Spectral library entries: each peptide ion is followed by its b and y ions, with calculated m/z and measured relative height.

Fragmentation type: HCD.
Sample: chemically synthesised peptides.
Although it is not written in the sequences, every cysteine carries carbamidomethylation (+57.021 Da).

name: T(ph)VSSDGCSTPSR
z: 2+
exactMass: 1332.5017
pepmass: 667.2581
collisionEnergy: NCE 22
mass_to_charge: [175.119, 281.090, 359.204, 368.122, 460.251, 527.217, 547.283, 570.181, 576.751, 707.314, 764.336, 879.362, 966.395, 975.312, 1053.427]
ab: [40, 519, 619, 100, 130, 370, 190, 30, 50, 160, 360, 180, 400, 70, 999]
assignment: ["y1+", "b2+", "y3+", "b3+", "y4+", "y10++", "y5+", "b5+", "y11++", "y6+", "y7+", "y8+", "y9+", "b9+", "y10+"]

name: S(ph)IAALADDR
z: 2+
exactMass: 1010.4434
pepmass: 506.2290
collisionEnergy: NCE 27
mass_to_charge: [175.119, 281.090, 290.146, 295.151, 330.669, 352.127, 366.188, 405.173, 423.164, 476.210, 589.294, 660.331, 731.368, 844.452]
ab: [150, 190, 230, 50, 20, 250, 80, 120, 80, 589, 639, 999, 939, 20]
assignment: ["y1+", "b2+", "y2+", "y5++", "y6++", "b3+", "y7++", "y3+", "b4+", "y4+", "y5+", "y6+", "y7+", "y8+"]

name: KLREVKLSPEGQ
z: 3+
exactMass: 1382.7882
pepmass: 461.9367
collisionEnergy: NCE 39
mass_to_charge: [147.076, 204.098, 242.186, 377.750, 398.287, 430.193, 434.292, 477.808, 526.335, 527.330, 590.856, 619.367, 626.398, 754.493, 867.577, 954.609]
ab: [999, 607, 20, 118, 98, 59, 118, 392, 98, 157, 98, 98, 353, 235, 98, 118]
assignment: ["y1+", "y2+", "b2+", "b6++", "b3+", "y4+", "b7++", "b8++", "b9++", "b4+", "b10++", "b11++", "b5+", "b6+", "b7+", "b8+"]

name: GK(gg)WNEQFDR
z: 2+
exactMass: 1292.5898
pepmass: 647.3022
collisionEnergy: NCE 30
mass_to_charge: [175.119, 283.140, 290.146, 300.167, 437.214, 486.246, 497.723, 565.273, 600.289, 618.791, 694.315, 729.331, 808.358, 857.390, 994.438, 1004.458]
ab: [130, 60, 70, 210, 120, 120, 10, 150, 10, 140, 160, 10, 400, 20, 999, 10]
assignment: ["y1+", "y4++", "y2+", "b2+", "y3+", "b3+", "y7++", "y4+", "b4+", "y8++", "y5+", "b5+", "y6+", "b6+", "y7+", "b7+"]

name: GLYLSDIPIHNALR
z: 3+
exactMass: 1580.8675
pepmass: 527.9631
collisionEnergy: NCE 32
mass_to_charge: [171.113, 175.119, 288.203, 305.675, 334.176, 359.240, 362.217, 410.743, 467.285, 473.283, 524.799, 568.315, 610.342, 624.857, 706.388, 723.426, 820.479, 933.563, 1048.590, 1135.622]
ab: [150, 60, 20, 180, 210, 40, 40, 869, 270, 140, 40, 410, 280, 180, 70, 100, 999, 40, 30, 80]
assignment: ["b2+", "y1+", "y2+", "y5++", "b3+", "y3+", "y6++", "y7++", "y8++", "y4+", "y9++", "y10++", "y5+", "y11++", "y12++", "y6+", "y7+", "y8+", "y9+", "y10+"]

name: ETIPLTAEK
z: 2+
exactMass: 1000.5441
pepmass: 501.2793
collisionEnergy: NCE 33
mass_to_charge: [147.113, 231.098, 276.155, 329.692, 347.193, 386.234, 448.240, 561.324, 658.377, 771.461, 872.509]
ab: [60, 130, 60, 430, 120, 10, 330, 160, 999, 80, 10]
assignment: ["y1+", "b2+", "y2+", "y6++", "y3+", "y7++", "y4+", "y5+", "y6+", "y7+", "y8+"]

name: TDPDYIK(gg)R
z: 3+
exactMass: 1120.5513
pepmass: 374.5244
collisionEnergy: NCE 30
mass_to_charge: [175.119, 217.082, 265.674, 347.206, 417.257, 429.162, 453.246, 530.341, 592.225, 693.404, 808.431]
ab: [340, 480, 10, 20, 569, 20, 310, 420, 50, 769, 999]
assignment: ["y1+", "b2+", "y3++", "y4++", "y2+", "b4+", "y6++", "y3+", "b5+", "y4+", "y5+"]

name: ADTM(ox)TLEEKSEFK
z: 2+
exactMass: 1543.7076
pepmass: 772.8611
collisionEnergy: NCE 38
mass_to_charge: [147.113, 187.071, 288.119, 294.181, 423.224, 505.264, 510.256, 536.202, 555.787, 629.305, 638.351, 767.393, 896.436, 1009.520, 1110.568]
ab: [639, 440, 519, 999, 160, 70, 789, 80, 80, 70, 440, 420, 709, 430, 490]
assignment: ["y1+", "b2+", "b3+", "y2+", "y3+", "y8++", "y4+", "b5+", "y9++", "y10++", "y5+", "y6+", "y7+", "y8+", "y9+"]